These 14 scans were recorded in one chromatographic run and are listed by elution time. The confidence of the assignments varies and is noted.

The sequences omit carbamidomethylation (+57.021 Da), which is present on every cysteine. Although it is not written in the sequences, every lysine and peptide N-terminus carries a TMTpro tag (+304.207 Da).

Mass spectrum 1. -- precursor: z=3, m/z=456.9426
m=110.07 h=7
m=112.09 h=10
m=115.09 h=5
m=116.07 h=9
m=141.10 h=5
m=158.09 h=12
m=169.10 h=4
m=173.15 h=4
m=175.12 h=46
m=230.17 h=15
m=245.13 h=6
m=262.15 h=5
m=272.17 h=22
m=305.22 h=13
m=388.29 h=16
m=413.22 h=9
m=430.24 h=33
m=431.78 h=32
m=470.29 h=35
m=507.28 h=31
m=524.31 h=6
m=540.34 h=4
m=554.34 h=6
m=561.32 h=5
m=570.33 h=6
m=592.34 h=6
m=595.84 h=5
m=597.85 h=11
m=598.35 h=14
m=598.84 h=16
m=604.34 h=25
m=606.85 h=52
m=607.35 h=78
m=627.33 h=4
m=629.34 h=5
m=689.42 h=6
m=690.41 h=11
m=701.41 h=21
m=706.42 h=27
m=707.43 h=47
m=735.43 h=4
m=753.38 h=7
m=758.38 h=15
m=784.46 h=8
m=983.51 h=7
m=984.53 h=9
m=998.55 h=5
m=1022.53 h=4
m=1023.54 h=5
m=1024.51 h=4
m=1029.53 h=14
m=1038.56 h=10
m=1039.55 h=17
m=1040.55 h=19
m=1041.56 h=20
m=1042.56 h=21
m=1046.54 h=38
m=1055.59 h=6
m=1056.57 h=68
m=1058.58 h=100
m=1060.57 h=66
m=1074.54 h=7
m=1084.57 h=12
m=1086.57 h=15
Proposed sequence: SDKPASR
Match probability: 55%
Other candidates: other [45%]
Ions assigned:
ion	m/z
immonium R-17	112.09
y(1)-17	158.09
y(1)	175.12
y(2)-17	245.13
y(2)	262.15
whole tag	305.22
y(4)-17	413.22
y(4)	430.24
y(5)^2+	431.78
b(3)^2+	470.29
b(2)	507.28
b(5)^2+	554.34
b(6)^2+	597.85
b(6)^2+ 13C	598.35

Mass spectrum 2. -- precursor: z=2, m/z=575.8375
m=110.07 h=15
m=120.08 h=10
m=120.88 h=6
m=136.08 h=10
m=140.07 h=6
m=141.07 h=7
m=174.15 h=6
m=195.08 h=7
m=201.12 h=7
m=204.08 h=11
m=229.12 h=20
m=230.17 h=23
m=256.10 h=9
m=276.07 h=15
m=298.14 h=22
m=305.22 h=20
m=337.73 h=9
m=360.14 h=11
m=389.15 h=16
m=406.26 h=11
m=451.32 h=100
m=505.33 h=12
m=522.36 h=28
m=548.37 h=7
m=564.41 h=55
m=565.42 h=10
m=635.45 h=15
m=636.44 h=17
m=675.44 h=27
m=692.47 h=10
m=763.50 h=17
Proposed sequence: no reliable match

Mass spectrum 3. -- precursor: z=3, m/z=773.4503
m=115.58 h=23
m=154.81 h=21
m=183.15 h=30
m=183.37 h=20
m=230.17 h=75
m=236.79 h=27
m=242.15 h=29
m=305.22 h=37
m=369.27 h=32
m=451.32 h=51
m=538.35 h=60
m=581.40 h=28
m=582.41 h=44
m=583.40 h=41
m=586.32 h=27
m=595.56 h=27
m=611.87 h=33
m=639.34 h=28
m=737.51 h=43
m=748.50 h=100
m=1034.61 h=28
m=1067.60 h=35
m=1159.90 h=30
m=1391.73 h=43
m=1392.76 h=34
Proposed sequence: KPASTETSCPLSK
Match probability: 90%
Other candidates: none
Precursor error: +6.8 ppm | Protein match: Phosphatidylinositol 3,4,5-trisphosphate 5-phosphatase 2 (Inppl1, Q6P549) | Residues: 919-931 | Organism: Mus musculus
Ions assigned:
ion	m/z
whole tag	305.22
b(1)^2+	369.27
y(1)	451.32
y(2)	538.35
b(6)^2+	611.87
y(4)	748.50

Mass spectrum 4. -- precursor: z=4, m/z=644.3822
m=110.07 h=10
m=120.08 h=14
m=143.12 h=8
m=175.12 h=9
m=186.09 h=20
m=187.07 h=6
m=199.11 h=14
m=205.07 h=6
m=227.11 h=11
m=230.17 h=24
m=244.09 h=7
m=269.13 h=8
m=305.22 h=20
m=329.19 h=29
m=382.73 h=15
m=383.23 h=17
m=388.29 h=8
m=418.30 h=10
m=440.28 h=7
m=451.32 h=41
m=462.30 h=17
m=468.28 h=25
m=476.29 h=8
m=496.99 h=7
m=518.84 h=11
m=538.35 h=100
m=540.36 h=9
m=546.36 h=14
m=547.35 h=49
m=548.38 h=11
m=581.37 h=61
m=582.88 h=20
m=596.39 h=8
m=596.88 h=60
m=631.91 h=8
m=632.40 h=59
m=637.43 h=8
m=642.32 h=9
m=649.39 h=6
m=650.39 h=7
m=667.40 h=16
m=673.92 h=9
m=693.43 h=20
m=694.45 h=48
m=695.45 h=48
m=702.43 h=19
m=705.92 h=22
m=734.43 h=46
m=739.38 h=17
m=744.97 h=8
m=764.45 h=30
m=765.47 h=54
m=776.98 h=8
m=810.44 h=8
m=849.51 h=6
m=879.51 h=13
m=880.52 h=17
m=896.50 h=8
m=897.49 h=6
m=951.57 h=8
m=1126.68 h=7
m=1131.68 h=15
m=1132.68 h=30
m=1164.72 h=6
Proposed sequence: not identified

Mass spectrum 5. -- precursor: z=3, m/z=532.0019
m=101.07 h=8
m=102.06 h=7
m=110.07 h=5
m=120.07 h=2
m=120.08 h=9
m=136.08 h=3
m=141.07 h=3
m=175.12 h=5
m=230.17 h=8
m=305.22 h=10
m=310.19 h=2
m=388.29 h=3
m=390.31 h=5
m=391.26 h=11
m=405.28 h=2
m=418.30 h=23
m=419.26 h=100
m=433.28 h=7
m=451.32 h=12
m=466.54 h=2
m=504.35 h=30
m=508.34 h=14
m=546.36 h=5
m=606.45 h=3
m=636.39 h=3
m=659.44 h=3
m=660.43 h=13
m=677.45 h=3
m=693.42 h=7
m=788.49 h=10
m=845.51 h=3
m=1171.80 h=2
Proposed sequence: LIEQLGQGK
Match probability: 98%
Other candidates: none
Precursor error: +5.8 ppm | Protein match: Serine/threonine-protein phosphatase 4 regulatory subunit 4 (Ppp4r4, Q8C0Y0) | Residues: 572-580 | Organism: Mus musculus
Ions assigned:
ion	m/z
immonium Q	101.07
immonium E	102.06
whole tag	305.22
y(3)-17^2+	310.19
a(1)	390.31
b(1)	418.30
y(1)	451.32
y(2)	508.34
b(3)	660.43
y(4)	693.42
b(4)	788.49

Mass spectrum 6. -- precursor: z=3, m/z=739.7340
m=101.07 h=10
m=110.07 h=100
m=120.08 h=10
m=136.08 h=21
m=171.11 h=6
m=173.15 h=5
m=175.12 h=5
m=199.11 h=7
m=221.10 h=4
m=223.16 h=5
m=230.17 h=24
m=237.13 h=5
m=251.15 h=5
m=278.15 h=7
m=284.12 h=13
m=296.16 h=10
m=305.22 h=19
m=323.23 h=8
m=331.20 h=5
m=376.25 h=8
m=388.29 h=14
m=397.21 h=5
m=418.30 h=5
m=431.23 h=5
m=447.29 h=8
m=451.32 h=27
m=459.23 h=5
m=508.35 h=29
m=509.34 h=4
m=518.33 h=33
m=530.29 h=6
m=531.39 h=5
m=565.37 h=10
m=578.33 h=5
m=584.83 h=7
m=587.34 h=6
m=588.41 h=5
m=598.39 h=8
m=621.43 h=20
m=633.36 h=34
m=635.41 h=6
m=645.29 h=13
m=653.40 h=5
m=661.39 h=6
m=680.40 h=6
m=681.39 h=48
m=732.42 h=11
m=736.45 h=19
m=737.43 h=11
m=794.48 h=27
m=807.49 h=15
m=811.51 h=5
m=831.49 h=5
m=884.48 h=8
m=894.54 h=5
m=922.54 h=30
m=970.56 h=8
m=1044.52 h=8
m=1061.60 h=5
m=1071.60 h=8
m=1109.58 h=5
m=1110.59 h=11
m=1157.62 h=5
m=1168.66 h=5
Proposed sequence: not identified

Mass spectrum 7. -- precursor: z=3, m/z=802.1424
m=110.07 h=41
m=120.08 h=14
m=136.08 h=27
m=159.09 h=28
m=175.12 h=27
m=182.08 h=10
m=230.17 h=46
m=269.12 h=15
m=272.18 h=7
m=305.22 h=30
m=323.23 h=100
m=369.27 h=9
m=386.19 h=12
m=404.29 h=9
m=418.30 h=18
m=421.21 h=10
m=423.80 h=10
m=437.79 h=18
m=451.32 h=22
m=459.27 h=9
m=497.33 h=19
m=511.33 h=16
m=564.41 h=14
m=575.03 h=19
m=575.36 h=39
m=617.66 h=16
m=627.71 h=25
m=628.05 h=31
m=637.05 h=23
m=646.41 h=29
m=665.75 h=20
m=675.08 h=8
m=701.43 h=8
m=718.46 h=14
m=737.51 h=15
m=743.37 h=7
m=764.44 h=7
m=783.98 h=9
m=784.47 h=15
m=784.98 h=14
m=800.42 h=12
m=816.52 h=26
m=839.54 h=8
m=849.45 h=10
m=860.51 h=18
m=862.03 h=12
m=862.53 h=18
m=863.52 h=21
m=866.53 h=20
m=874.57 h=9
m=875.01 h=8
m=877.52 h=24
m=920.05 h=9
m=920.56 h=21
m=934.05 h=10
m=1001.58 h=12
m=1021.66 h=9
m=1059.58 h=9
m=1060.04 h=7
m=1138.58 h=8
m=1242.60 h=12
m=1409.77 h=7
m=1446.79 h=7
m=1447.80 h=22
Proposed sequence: no reliable match

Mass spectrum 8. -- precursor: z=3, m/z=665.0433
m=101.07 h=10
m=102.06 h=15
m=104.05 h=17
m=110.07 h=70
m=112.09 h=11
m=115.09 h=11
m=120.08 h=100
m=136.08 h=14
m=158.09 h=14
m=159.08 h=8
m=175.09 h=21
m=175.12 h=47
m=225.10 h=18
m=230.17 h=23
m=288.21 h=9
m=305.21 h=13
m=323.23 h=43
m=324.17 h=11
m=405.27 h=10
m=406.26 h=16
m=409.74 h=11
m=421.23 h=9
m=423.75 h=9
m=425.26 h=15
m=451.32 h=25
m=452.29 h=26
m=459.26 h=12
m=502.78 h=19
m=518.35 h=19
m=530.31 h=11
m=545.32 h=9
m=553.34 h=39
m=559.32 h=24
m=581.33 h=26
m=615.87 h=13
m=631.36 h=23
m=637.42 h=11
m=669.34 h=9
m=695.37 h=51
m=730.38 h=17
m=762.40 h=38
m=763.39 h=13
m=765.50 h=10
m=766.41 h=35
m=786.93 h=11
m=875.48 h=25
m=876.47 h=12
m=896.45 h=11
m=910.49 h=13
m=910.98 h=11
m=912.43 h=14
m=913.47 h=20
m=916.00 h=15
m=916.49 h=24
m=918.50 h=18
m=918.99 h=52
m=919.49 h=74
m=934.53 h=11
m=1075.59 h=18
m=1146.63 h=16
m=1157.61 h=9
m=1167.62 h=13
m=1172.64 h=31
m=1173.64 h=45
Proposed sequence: no peptide assigned
Several fragments fit a peptide of similar m/z: DRGNVASLIMTGLQGR (3+), giving y(1) 175.12, y(5) 530.31, y(7) 762.40, y(8) 875.48, y(10) 1075.59, y(11) 1146.63

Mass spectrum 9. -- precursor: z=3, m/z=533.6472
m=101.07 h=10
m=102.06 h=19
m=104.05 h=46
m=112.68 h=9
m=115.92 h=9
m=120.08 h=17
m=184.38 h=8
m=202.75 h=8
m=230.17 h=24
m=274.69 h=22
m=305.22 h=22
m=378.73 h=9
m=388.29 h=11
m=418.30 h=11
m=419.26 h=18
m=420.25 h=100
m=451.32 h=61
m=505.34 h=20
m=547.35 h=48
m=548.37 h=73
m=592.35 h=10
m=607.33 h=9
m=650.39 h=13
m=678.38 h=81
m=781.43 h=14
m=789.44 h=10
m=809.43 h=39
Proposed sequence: LEMMLEPK
Match probability: 85%
Other candidates: other [15%]
Precursor error: +8.1 ppm | Protein match: Sodium-dependent neutral amino acid transporter B(0)AT2 (Slc6a15, Q8BG16) | Residues: 290-297 | Organism: Mus musculus
Ions assigned:
ion	m/z
immonium E	102.06
immonium M	104.05
y(2)^2+	274.69
whole tag	305.22
b(1)	418.30
y(1)	451.32
b(2)	547.35
y(2)	548.37
a(3)	650.39
b(3)	678.38
a(4)	781.43
b(4)	809.43

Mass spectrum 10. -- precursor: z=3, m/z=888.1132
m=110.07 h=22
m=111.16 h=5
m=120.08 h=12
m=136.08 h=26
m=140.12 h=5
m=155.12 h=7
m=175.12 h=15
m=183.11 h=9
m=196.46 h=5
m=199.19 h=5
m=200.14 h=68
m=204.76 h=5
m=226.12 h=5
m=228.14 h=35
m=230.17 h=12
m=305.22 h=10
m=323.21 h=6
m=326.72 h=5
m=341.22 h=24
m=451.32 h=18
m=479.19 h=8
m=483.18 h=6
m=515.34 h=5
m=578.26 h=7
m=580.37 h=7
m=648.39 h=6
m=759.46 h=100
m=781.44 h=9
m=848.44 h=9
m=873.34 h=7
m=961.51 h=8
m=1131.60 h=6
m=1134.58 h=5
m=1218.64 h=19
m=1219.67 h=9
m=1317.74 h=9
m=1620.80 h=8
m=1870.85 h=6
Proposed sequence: no reliable match

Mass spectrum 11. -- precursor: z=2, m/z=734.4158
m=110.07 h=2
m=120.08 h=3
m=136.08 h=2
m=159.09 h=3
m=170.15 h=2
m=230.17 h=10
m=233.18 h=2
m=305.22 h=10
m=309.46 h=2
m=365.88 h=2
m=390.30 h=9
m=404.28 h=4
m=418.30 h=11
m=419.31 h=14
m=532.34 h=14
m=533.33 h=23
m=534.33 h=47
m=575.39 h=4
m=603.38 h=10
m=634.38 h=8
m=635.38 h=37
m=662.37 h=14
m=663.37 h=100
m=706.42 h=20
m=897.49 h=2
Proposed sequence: no peptide assigned

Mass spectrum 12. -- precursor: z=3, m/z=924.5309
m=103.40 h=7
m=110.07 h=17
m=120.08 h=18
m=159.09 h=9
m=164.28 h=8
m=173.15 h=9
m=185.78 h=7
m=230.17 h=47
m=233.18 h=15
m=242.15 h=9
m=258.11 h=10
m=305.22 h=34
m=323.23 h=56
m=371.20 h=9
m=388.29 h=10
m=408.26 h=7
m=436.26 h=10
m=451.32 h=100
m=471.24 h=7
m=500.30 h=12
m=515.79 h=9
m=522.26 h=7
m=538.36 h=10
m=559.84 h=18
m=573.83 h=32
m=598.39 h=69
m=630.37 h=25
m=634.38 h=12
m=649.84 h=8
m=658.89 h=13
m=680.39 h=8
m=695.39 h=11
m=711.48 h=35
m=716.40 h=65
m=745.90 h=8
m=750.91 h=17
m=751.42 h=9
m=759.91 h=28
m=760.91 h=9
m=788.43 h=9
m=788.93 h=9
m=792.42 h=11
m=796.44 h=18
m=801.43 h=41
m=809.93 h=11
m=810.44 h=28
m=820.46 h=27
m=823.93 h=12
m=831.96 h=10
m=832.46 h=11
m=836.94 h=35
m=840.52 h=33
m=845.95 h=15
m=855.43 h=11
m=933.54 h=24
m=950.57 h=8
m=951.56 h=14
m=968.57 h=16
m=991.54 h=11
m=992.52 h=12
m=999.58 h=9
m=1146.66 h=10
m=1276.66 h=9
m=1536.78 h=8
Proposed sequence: KLSSQRGMEFVQSFSK
Match probability: 25%
Other candidates: other [75%]
Ions assigned:
ion	m/z
immonium F	120.08
whole tag	305.22
y(1)	451.32
y(6)^2+	500.30
y(2)	538.36
y(7)^2+	573.83
y(11)-18^2+	801.43
y(11)^2+	810.44
y(6)	999.58
y(7)	1146.66

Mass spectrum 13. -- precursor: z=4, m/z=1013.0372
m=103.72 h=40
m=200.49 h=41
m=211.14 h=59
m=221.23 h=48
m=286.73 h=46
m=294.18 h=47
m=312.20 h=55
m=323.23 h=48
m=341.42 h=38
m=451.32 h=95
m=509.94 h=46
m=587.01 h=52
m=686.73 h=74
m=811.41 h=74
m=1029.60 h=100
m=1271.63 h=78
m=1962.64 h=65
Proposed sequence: no reliable match

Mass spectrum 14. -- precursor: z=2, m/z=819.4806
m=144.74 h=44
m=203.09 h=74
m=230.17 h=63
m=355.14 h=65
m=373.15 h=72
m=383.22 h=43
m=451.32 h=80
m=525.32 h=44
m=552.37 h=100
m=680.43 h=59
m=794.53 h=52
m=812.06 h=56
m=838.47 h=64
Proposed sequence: no peptide assigned

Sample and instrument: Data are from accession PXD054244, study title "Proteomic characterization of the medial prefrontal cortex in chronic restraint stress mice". Taxonomy: Mus musculus. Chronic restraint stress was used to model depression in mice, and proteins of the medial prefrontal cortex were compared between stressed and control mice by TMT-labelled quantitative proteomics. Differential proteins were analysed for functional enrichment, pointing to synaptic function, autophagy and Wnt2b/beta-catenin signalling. Conditions of this sample: material: medial prefrontal cortex. enzyme=trypsin. Spectrometer: Orbitrap Fusion Lumos.